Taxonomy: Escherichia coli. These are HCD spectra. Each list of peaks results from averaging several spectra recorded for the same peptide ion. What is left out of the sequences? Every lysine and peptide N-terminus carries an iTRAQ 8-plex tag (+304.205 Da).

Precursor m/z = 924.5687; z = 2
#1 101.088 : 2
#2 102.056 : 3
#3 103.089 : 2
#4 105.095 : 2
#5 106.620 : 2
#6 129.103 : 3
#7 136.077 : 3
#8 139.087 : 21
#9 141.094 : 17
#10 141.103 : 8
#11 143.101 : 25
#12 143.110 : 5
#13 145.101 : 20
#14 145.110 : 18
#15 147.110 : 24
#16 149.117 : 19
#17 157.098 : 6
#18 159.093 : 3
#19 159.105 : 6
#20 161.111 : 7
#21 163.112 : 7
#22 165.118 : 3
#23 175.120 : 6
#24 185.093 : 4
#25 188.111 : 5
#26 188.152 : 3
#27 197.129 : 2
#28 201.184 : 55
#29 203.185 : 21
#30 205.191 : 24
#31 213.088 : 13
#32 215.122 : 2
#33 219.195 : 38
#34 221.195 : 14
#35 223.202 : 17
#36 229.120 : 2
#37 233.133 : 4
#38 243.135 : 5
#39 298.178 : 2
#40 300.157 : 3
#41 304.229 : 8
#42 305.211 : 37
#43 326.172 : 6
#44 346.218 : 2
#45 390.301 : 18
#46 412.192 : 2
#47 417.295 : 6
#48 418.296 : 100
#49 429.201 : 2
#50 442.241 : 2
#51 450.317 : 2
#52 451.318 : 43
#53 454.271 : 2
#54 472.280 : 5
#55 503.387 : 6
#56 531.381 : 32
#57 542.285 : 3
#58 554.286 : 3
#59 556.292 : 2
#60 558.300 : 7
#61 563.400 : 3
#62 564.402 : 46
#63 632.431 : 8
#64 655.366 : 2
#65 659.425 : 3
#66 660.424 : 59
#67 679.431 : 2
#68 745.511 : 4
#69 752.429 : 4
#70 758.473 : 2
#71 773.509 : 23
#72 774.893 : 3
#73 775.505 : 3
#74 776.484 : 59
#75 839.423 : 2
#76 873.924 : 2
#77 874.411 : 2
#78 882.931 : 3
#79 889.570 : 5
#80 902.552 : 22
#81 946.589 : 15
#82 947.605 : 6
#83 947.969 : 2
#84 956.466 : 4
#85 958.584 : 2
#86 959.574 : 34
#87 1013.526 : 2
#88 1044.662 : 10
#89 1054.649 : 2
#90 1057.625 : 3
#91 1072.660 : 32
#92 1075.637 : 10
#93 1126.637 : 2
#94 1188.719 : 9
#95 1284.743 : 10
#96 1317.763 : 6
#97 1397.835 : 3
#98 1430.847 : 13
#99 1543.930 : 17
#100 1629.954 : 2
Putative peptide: ILEIEGLPDLK (confidence 99%)
Modified residues: only the fixed ones; Cleavages seen: 10 of 10; Species: Escherichia coli; Order taken from the database: none
Annotation:
102.056,imm(E)
185.093,internal-PD-28
213.088,internal-PD
229.120,internal-DL
243.135,internal-LE
300.157,internal-IEG
305.211,whole tag
326.172,internal-LPD
390.301,a1
418.296,b1
429.201,internal-EIEG
451.318,y1
503.387,a2
531.381,b2
564.402,y2
632.431,a3
660.424,b3
679.431,y3
745.511,a4
758.473,y4-18
773.509,b4
776.484,y4
889.570,y5
902.552,b5
946.589,y6
947.605,y6 13C
959.574,b6
1044.662,a7
1054.649,b7-18
1057.625,y7-18
1072.660,b7
1075.637,y7
1188.719,y8
1284.743,b9
1317.763,y9
1397.835,b10
1430.847,y10